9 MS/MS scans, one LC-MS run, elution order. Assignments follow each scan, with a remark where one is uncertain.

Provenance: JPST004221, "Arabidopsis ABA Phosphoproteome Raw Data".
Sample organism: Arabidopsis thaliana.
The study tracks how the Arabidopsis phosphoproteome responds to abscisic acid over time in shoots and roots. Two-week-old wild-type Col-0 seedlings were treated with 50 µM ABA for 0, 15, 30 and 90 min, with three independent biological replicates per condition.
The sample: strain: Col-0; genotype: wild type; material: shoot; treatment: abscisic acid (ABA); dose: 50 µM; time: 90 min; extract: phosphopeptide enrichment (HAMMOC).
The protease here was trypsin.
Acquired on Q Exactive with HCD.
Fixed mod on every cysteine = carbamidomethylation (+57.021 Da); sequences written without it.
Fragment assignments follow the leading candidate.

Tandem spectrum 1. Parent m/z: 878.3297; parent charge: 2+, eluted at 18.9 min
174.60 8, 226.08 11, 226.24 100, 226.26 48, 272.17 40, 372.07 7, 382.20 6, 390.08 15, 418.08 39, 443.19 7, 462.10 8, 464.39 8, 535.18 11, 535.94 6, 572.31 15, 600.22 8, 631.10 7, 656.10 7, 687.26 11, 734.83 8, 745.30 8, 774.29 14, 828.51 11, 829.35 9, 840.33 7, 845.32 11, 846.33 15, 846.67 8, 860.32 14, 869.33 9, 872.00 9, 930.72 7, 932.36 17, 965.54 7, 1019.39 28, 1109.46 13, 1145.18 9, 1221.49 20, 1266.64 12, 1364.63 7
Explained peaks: 272.17 [y2], 535.18 [b5], 600.22 [y4], 687.26 [y5], 774.29 [y6], 829.35 [prec-H3PO4++], 845.32 [y7], 846.33 [prec-CH4SO++], 869.33 [prec-H2O++], 932.36 [y8], 1019.39 [y9], 1221.49 [y11]
Best hit: SDQGM(ox)TTSSASSM(ox)T(ph)PR - highly likely

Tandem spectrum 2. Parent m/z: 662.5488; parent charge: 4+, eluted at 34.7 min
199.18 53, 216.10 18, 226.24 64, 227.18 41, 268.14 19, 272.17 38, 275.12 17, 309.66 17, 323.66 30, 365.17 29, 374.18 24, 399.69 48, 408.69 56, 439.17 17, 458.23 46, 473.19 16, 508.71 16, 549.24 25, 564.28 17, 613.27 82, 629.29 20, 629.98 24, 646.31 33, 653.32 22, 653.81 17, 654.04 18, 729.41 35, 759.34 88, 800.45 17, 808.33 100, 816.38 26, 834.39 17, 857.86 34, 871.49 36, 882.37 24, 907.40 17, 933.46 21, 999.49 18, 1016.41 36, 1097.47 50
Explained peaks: 216.10 [QS internal], 275.12 [b2], 323.66 [b6++], 365.17 [b7-H2O++], 374.18 [b7++], 408.69 [b8-H2O++], 458.23 [b9-H2O++], 646.31 [b6], 759.34 [y15-H3PO4++], 808.33 [y15++], 816.38 [b8-H2O], 834.39 [b8], 857.86 [y16++], 907.40 [y17++], 933.46 [b9]
Best hit: HHVSGQTSVVPYHNYQSGPGS(ph)GSGK - about even / HHVSGQTSVVPYHNYQSGPGSGS(ph)GK - less likely / HHVSGQTSVVPYHNYQS(ph)GPGSGSGK - less likely

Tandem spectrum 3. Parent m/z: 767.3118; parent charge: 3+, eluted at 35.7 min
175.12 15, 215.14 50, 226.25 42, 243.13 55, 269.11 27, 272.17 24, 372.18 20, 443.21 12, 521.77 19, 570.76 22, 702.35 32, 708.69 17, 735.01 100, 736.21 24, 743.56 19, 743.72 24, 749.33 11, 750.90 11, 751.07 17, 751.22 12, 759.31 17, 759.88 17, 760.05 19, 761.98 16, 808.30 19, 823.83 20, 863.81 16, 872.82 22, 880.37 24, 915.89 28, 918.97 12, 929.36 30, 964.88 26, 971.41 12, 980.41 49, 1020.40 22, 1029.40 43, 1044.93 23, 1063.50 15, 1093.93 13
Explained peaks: 175.12 [y1], 215.14 [a2], 243.13 [b2], 372.18 [b3], 443.21 [b4], 759.31 [y12-H3PO4++], 808.30 [y12++], 823.83 [y13-H3PO4++], 863.81 [y13-H2O++], 872.82 [y13++], 880.37 [y14-H3PO4++], 915.89 [y15-H3PO4++], 929.36 [y14++], 964.88 [y15++], 980.41 [y16-H3PO4++], 1020.40 [y16-H2O++], 1029.40 [y16++], 1044.93 [y17-H3PO4++], 1093.93 [y17++]
Best hit: IEEALENNEEES(ph)REEEDR - highly likely

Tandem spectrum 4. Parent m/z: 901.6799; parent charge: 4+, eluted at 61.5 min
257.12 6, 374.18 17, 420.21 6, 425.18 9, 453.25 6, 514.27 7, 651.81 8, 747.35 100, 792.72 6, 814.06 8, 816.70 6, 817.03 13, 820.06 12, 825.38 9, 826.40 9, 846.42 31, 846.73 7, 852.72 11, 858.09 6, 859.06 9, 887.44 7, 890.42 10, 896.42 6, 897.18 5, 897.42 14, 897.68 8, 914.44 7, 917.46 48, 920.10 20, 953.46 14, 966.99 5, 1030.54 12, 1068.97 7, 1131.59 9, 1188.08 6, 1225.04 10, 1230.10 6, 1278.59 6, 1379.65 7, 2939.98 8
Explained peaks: 374.18 [y7++], 420.21 [y4], 747.35 [y7], 846.42 [y8], 896.42 [b25+++], 897.18 [prec-H2O++++], 897.42 [prec-NH3++++], 917.46 [y9], 920.10 [b26+++], 1030.54 [y10], 1131.59 [y11], 1188.08 [b23-H3PO4++], 1278.59 [b24-H2O++], 1379.65 [b26++]
Best hit: EWKPKPVVNHNTTQGSGASS(ph)TGETLAVPTEASDK - less likely / EWKPKPVVNHNTTQGSGAS(ph)STGETLAVPTEASDK - less likely / EWKPKPVVNHNTTQGS(ph)GASSTGETLAVPTEASDK - less likely / EWKPKPVVNHNTTQGSGASST(ph)GETLAVPTEASDK - less likely

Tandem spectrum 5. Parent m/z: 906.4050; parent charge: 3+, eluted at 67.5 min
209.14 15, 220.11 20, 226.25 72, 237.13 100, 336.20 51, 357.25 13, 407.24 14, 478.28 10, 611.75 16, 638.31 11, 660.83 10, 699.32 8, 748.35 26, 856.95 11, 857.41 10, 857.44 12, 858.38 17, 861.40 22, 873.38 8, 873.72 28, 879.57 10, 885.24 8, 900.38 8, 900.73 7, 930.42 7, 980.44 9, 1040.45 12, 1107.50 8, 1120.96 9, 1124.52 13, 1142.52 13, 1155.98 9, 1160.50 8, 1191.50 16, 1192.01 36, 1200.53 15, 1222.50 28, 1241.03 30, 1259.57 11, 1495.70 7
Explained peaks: 209.14 [a2], 237.13 [b2], 336.20 [b3], 357.25 [y3], 407.24 [b4], 478.28 [b5], 611.75 [y10++], 638.31 [b6], 748.35 [b13++], 861.40 [y7], 873.38 [y22+++], 900.73 [prec-NH3+++], 930.42 [y8-H3PO4], 1040.45 [y17++], 1124.52 [y10-H3PO4], 1142.52 [y20-H3PO4++], 1155.98 [y19++], 1191.50 [y20++], 1222.50 [y10], 1241.03 [y21++], 1495.70 [b13]
Best hit: VHVAACPYFGHQQPPS(ph)PCSCPLK - highly likely

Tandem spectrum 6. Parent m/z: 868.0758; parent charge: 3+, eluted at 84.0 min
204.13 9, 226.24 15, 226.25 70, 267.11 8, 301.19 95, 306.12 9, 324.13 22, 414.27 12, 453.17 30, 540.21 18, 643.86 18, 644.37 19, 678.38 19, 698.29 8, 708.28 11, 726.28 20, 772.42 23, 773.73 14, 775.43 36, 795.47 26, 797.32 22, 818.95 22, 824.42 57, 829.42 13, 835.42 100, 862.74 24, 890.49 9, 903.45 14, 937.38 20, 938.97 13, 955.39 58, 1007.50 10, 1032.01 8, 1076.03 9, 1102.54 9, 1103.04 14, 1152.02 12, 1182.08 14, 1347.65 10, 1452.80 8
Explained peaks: 204.13 [y2], 267.11 [EH internal], 301.19 [y3], 306.12 [b3-H2O], 324.13 [b3], 414.27 [y4], 453.17 [b4], 540.21 [b5], 643.86 [y13++], 644.37 [y13++ isotope], 678.38 [y14-H3PO4++], 698.29 [a6], 708.28 [b6-H2O], 726.28 [b6], 775.43 [y16-H3PO4++], 795.47 [y8], 797.32 [b7], 818.95 [y17-H3PO4++], 824.42 [y16++], 835.42 [prec-H3PO4+++], 903.45 [y18++], 937.38 [b9-H2O], 938.97 [y19++], 955.39 [b9], 1032.01 [y20++], 1102.54 [b22-H3PO4++], 1103.04 [b22-H3PO4++ isotope], 1452.80 [y15-H3PO4]
Best hit: GEHESWAASPPS(ph)PSGLHPNGLLPGK - highly likely

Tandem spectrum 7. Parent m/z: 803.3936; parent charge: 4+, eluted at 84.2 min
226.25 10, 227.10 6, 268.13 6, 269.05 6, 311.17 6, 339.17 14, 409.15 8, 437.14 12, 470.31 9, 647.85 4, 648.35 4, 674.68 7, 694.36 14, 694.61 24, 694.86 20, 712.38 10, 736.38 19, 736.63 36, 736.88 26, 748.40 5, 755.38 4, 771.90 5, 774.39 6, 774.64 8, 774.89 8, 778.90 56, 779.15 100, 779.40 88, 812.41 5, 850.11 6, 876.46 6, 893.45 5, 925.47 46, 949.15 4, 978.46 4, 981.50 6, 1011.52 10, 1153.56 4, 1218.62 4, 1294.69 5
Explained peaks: 268.13 [b3-H3PO4], 269.05 [b2], 339.17 [b4-H3PO4], 409.15 [a4], 437.14 [b4], 470.31 [y4], 647.85 [y11++], 648.35 [y11++ isotope], 674.68 [y17+++], 712.38 [y12++], 736.38 [y26++++], 736.63 [y26++++ isotope], 736.88 [y26++++ 2nd isotope], 748.40 [y6], 771.90 [y13-H2O++], 774.39 [y20+++], 778.90 [prec-H3PO4++++], 779.15 [prec-H3PO4++++ isotope], 779.40 [prec-H3PO4++++ 2nd isotope], 812.41 [y21+++], 850.11 [y22+++], 876.46 [y7], 925.47 [y24+++], 949.15 [y25+++], 978.46 [b10-H3PO4], 981.50 [y26+++], 1011.52 [y17++], 1294.69 [y11]
Best hit: ST(ph)PAPELNADLPQHVHEPAHIQYDVPVR - about even / S(ph)TPAPELNADLPQHVHEPAHIQYDVPVR - less likely

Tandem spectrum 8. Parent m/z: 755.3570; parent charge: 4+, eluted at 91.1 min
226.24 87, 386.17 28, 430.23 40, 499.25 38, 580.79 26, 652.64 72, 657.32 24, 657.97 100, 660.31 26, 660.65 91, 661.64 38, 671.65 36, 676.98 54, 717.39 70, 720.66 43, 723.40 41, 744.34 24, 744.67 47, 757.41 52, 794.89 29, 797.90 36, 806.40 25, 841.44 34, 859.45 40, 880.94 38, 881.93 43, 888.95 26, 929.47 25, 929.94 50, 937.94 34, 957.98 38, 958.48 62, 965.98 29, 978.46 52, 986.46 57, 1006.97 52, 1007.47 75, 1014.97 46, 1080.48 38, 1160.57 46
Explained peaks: 386.17 [b4-H2O], 499.25 [b5-H2O], 580.79 [y11++], 652.64 [y18+++], 657.32 [b7-H2O], 671.65 [y19+++], 717.39 [y7], 720.66 [y20+++], 744.34 [y21+++], 744.67 [y21+++ isotope], 797.90 [y15++], 841.44 [b9-H2O], 859.45 [b9], 880.94 [b18-H3PO4++], 929.47 [b19-H3PO4++], 929.94 [b18++], 957.98 [y19-H3PO4++], 958.48 [y9-H2O], 978.46 [b19++], 1006.97 [y19++], 1007.47 [y19++ isotope], 1080.48 [y20++], 1160.57 [b12]
Best hit: TSQSIASLAM(ox)GPPS(ph)PSLHPSMQPSSSALR - highly likely

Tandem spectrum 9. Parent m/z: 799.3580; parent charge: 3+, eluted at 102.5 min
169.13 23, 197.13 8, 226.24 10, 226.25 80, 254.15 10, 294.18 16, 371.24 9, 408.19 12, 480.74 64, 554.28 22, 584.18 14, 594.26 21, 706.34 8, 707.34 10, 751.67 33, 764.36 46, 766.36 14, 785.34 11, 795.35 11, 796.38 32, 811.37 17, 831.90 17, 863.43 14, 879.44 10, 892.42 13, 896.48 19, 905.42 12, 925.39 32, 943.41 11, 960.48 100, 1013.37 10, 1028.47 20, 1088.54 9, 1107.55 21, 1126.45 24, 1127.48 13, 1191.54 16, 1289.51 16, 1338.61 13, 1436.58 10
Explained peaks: 169.13 [PV-CO internal], 197.13 [PV internal], 254.15 [PVG internal], 408.19 [y3], 480.74 [y9++], 554.28 [y10++], 584.18 [b5], 594.26 [y5], 707.34 [y6], 764.36 [y7], 863.43 [y8], 896.48 [y9-CH4SO], 960.48 [y9], 1013.37 [b10], 1028.47 [b11-H3PO4], 1107.55 [y10], 1126.45 [b11], 1191.54 [b12-H3PO4], 1289.51 [b12], 1338.61 [b13-H3PO4], 1436.58 [b13]
Best hit: SAT(ph)PM(ox)PSTSGLYFPVGIADNM(ox)K - about even / S(ph)ATPM(ox)PSTSGLYFPVGIADNM(ox)K - about even